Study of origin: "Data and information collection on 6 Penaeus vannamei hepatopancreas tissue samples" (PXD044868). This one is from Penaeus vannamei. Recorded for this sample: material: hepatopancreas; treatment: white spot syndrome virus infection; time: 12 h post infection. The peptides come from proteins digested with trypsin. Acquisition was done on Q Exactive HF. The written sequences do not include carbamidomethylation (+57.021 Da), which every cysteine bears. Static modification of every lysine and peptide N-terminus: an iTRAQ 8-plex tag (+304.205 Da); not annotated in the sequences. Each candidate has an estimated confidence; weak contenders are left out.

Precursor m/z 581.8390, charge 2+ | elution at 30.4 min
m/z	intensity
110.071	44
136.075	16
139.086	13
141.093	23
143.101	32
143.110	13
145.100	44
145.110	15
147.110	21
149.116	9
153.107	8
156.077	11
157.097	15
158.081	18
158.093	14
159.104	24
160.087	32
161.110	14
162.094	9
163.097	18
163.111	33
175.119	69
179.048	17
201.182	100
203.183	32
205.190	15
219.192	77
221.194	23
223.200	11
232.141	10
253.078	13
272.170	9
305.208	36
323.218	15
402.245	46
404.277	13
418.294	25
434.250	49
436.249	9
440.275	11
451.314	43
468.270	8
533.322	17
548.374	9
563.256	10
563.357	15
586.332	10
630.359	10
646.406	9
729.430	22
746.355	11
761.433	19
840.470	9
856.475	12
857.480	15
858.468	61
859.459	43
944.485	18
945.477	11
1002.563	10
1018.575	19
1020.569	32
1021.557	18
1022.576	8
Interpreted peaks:
* 175.119 = y1 +R
* 402.245 = y3 +QV
* 630.359 = y5 +LD
* 729.430 = y6 +V
* 434.250 = b1 +E
* 533.322 = b2 +V
* 646.406 = b3 +L
* 761.433 = b4 +D
* 158.093 = y1-NH3
First choice: EVLDQVR
Certainty: 95%
Not ruled out: none found
Modified residues: only the fixed ones; Molecular formula: C43[13C]7H87N14[15N]O16; Explained intensity: 18%; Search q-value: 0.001; From protein: T-complex protein 1 subunit zeta (C7M84_002812, A0A423TPV2); Protein's organism: Penaeus vannamei; Cleavage: one end was not made by the enzyme